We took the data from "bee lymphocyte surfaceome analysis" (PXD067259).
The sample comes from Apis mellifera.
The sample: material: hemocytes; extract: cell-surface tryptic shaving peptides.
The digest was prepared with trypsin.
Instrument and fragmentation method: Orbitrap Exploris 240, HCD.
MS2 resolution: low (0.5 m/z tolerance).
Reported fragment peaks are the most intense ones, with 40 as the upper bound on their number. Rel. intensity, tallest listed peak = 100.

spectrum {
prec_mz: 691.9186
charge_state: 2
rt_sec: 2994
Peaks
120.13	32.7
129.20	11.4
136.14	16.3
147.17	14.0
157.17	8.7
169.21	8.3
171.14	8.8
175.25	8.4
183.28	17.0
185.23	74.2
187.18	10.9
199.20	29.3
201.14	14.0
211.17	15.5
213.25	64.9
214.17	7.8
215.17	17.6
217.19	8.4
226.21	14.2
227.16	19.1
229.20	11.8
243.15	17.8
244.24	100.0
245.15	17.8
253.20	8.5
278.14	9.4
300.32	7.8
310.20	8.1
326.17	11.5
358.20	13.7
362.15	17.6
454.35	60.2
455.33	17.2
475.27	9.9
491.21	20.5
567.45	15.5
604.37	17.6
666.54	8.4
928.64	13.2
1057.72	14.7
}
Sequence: VLIEDFVIPIPK (prob. 99%)
PTMs: none
Calculated monoisotopic mass: 1381.8221 Da
Mass error: +0.4 ppm
Share of listed intensity explained: 59%
Cleavages seen: 8 of 11
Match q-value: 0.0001
Protein match: Restin homolog (LOC100576717, A0A7M7GAZ3)
Residues: 920-931
Precursor neutral mass: 1381.823 Da
Residues the ladder does not order: V1-L2, D5-F6, P9-I10
Ions assigned: 147.17 y1+ +K, 244.24 y2+ +P, 454.35 y4+ +PI, 567.45 y5+ +I, 666.54 y6+ +V, 928.64 y8+ +DF, 1057.72 y9+ +E, 213.25 b2+ +VL, 326.17 b3+ +I, 455.33 b4+ +E, 129.20 y1-H2O+, 226.21 y2-H2O+, 227.16 y2-NH3+, 185.23 a2+, 120.13 F immonium